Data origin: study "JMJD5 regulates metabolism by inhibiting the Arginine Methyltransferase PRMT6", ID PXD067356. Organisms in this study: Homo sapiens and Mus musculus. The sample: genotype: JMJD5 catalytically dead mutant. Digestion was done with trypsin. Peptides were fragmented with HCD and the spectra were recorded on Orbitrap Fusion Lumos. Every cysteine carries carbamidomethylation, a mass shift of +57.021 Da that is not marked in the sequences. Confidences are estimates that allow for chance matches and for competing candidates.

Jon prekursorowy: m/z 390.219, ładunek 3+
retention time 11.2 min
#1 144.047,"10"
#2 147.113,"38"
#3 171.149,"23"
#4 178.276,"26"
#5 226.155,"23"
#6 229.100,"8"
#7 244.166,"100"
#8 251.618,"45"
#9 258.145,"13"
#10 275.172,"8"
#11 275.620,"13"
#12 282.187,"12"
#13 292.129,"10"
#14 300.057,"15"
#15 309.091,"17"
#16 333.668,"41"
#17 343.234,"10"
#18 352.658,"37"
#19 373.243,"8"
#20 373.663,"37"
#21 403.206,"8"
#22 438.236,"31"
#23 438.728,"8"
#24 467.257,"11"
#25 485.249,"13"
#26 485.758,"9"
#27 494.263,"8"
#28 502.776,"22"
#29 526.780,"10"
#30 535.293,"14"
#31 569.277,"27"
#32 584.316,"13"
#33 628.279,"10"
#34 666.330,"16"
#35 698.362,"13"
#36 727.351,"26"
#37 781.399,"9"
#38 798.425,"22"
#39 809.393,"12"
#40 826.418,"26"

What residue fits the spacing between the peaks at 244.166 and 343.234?
It works out to 99.068, which fits valine (V) (residue mass 99.068).

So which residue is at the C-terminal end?
K (lysine).

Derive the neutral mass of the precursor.
Result 1167.635 Da; calc: (m/z − 1.00728) × 3.

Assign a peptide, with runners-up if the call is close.
VVRNDNQVPK
Certainty: very strong

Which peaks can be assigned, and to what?
y1 147.113
a2 171.149
y2-H2O 226.155
y2 244.166
y3 343.234
internal VRND 485.249
y8++ 485.758
y9-NH3++ 526.780
y9++ 535.293
b5 584.316
b6 698.362
a7 798.425
b7-NH3 809.393
b7 826.418

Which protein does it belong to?
RPA-related protein RADX (RADX, Q6NSI4, Homo sapiens), residues 445 to 454.

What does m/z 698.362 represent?
The m/z 698.362 peak is b6, meaning the first 6 residues (VVRNDN), charge 1+.

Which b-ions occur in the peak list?
b5, b6 and b7.